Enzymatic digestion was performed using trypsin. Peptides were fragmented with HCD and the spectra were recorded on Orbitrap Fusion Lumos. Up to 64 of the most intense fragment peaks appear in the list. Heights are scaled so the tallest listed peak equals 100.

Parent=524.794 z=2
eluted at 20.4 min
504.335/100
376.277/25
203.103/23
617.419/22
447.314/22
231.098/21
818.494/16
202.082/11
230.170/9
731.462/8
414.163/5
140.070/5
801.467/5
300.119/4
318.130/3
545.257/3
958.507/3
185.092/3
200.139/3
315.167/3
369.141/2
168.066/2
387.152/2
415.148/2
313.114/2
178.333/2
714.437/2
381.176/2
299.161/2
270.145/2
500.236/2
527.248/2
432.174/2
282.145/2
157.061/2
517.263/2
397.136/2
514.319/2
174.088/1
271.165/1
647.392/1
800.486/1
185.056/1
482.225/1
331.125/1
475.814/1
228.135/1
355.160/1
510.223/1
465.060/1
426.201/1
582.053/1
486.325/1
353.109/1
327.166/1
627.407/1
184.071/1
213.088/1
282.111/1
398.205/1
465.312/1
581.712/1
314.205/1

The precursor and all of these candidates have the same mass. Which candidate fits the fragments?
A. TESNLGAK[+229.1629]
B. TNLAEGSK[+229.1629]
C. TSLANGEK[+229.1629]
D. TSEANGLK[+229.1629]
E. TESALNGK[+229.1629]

A = TESNLGAK[+229.1629]. Matched b and y ion counts: 10 for A, 1 for B, 1 for C, 3 for D and 5 for E.

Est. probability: 99%
Peaks accounted for: 376.277 [y1], 447.314 [y2], 504.335 [y3], 617.419 [y4], 731.462 [y5], 818.494 [y6], 231.098 [b2], 318.130 [b3], 432.174 [b4], 545.257 [b5], 486.325 [y3-H2O], 714.437 [y5-NH3], 800.486 [y6-H2O], 801.467 [y6-NH3], 213.088 [b2-H2O], 300.119 [b3-H2O], 414.163 [b4-H2O], 415.148 [b4-NH3], 527.248 [b5-H2O], 203.103 [a2], 517.263 [a5], 174.088 [int(SN-CO)], 184.071 [int(SN-H2O)], 200.139 [int(NL-CO)], 202.082 [int(SN)], 228.135 [int(NL)], 313.114 [int(ESN-H2O)], 315.167 [int(SNL)], 331.125 [int(ESN)], 230.170 [intact tag]